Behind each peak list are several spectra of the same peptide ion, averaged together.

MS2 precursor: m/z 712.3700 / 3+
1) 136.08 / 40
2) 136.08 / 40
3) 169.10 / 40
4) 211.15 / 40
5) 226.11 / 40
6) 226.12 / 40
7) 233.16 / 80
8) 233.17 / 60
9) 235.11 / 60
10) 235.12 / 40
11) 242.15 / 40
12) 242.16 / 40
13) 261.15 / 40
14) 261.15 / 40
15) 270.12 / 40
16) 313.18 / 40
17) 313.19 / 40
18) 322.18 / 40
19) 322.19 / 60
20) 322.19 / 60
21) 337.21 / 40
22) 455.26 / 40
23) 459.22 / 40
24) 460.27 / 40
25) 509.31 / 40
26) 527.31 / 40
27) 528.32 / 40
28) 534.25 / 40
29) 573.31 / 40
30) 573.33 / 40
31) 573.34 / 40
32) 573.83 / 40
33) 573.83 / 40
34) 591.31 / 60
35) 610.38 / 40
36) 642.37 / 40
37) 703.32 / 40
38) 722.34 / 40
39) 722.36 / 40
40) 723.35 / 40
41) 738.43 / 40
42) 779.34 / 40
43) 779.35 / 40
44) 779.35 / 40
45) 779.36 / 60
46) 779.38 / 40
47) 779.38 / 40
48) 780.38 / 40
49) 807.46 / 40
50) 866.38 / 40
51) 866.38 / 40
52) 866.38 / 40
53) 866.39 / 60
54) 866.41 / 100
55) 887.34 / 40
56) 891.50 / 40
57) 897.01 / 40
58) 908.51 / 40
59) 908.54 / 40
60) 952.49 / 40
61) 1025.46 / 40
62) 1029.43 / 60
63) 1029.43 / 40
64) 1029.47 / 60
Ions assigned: 322.19 y2+, 534.25 y4+, 591.31 y5+, 722.34 y6+, 779.35 y7+, 866.38 y8+, 1029.43 y9+, 242.15 b2+, 313.19 b3+, 527.31 b5+, 738.43 b7+, 908.51 b9+, 509.31 b5-H2O+, 891.50 b9-NH3+, 136.08 Imm-Y
Candidate: IQALTPNIGVVYSGMGPDFR (prob. 0.99)
Mods: none; Calculated mass: 2134.0881 Da; Share of listed intensity explained: 23%; Cleavages seen: 12 of 19; Order not shown by the fragments: I1-Q2, L4-T5, P6-N7, I8-G9, P17-D18, F19-R20

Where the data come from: Source organism: Zea mays. The method of fragmentation was CID.